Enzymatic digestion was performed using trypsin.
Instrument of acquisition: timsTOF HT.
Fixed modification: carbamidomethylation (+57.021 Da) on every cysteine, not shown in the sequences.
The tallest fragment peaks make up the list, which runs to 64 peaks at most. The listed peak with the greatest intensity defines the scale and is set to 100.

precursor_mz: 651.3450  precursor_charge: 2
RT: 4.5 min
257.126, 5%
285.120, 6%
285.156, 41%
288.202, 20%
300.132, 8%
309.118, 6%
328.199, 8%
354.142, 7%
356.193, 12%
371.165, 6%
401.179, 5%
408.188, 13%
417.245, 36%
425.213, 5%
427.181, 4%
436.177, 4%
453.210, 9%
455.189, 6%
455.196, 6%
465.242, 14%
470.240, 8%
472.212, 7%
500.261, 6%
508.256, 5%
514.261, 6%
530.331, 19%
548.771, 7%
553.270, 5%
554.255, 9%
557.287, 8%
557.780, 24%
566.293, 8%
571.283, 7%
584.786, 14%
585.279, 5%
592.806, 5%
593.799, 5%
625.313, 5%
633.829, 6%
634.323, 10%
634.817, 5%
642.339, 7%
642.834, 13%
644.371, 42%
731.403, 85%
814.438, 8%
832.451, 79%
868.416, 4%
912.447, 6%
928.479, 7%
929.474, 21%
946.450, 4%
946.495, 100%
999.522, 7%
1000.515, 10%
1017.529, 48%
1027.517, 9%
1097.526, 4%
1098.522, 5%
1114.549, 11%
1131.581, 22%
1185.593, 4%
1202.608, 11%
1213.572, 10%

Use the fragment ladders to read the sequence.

Precursor m/z 651.3450, charge 2+, neutral mass 1300.675 Da.

y series, C-terminal end first, starting from the mass of water plus a proton (19.018):
y2 288.202: +269.184 = possibly L/I + R (order not shown)
y3 417.245: +129.043 = E
y4 530.331: +113.086 = L/I
y5 644.371: +114.040 = N
y6 731.403: +87.032 = S
y7 832.451: +101.048 = T
y8 946.495: +114.044 = N
y9 1017.529: +71.034 = A
y10 1131.581: +114.052 = N
y11 1202.608: +71.027 = A
Mass difference, last y ion to MH+: 99.07 = V

b ladder as read from the N-terminus, with a proton (1.007) as the base:
b? 285.156: +284.149 = possibly Q + R (order not shown)
b? 356.193: +71.037 = A
b? 470.240: +114.047 = N
b? 571.283: +101.043 = T

So far the sequence reads VANANTSNLE[gap 269.184], with masses in place of the unread parts. L stands for leucine or isoleucine, which have the same mass.

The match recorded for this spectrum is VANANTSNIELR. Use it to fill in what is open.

Gap 269.184 -> LR (269.185)
Its calculated mass is 1300.674 Da, and the precursor gives 1300.675.

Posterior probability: 99%
Peak labels:
- y2, 288.20
- y3, 417.25
- y4, 530.33
- y5, 644.37
- y6, 731.40
- y7, 832.45
- y8, 946.50
- y9, 1017.53
- y10, 1131.58
- y10++, 566.29
- y11, 1202.61
- b3, 285.16
- b4, 356.19
- b5, 470.24
- b6, 571.28
- y7-H2O, 814.44
- y8-H2O, 928.48
- y8-NH3, 929.47
- y8-NH3++, 465.24
- y9-H2O, 999.52
- y9-NH3, 1000.52
- y9-H2O++, 500.26
- y10-NH3, 1114.55
- y10-H2O++, 557.29
- y10-NH3++, 557.78
- y11-NH3, 1185.59
- y11-H2O++, 592.81
- b5-NH3, 453.21
- b6-H2O, 553.27
- b6-NH3, 554.26
- b9-NH3, 868.42
- a4, 328.20
- p-H2O++, 642.34
- p-NH3++, 642.83
- int(ANA), 257.13
- int(NAN), 300.13
- int(ANAN), 371.17
- int(NANT), 401.18